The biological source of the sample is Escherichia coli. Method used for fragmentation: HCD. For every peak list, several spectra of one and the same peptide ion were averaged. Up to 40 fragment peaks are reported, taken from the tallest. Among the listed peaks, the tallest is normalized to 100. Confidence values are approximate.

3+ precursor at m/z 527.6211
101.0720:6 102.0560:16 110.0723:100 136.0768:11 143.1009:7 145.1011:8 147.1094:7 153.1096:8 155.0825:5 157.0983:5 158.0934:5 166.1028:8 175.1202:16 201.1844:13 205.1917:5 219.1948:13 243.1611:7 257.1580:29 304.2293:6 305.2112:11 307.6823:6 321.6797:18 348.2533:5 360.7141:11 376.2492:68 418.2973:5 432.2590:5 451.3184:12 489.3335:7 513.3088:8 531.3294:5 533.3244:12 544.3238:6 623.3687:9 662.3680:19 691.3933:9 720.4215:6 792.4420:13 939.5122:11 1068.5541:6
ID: [+304.2054]-AHEFTFQQLR (99%)
Chemical formula: C65[13C]7H109N20[15N]O19
Calculated mass: 1579.8414 Da
Share of listed intensity explained: 62%
Taxon: Escherichia coli
Matched peaks:
ion	m/z
y1	175.1202
y4	544.3238
y5	691.3933
y6	792.4420
y7	939.5122
y8	1068.5541
b1	376.2492
b2	513.3088
b2^2	257.1580
b3^2	321.6797
y1-NH3	158.0934
a1	348.2533
imm(Q)	101.0720
imm(E)	102.0560
imm(H)	110.0723
whole tag	305.2112